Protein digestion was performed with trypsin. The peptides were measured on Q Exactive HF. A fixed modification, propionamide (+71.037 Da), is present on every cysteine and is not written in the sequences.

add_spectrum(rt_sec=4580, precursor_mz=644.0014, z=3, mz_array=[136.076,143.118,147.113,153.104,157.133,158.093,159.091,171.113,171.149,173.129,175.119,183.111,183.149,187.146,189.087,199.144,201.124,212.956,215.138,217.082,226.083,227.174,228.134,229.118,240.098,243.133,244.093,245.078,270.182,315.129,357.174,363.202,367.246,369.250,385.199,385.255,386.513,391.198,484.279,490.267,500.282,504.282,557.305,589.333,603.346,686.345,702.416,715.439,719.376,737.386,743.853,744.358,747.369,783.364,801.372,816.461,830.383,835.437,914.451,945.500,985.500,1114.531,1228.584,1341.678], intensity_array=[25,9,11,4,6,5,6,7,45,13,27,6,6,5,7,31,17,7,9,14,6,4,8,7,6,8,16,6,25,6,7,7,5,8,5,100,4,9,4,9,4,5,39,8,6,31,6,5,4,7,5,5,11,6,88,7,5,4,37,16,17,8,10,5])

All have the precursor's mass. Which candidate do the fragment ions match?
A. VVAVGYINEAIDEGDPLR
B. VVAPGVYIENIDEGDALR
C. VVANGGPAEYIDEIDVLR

A
How many b and y ions match? 18 for A, 3 for B and 3 for C.

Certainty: 99%
Fragment ions: 136.076 imm Y; 143.118 internal VA-CO; 158.093 y1-NH3; 171.113 internal VA; 171.149 a2; 175.119 y1; 199.144 b2; 201.124 internal ID-CO; 217.082 internal DE-CO; 226.083 internal NE-H2O; 228.134 internal IN; 229.118 internal ID; 244.093 internal NE; 245.078 internal DE; 270.182 b3; 315.129 internal NEA; 357.174 internal INE; 367.246 y3-H2O; 369.250 b4; 385.255 y3; 391.198 internal YIN; 500.282 y4; 557.305 y5; 589.333 b6; 686.345 y6; 702.416 b7; 743.853 y13-H2O++; 744.358 y13-NH3++; 783.364 y7-H2O; 801.372 y7; 816.461 b8; 914.451 y8; 945.500 b9; 985.500 y9; 1114.531 y10; 1228.584 y11; 1341.678 y12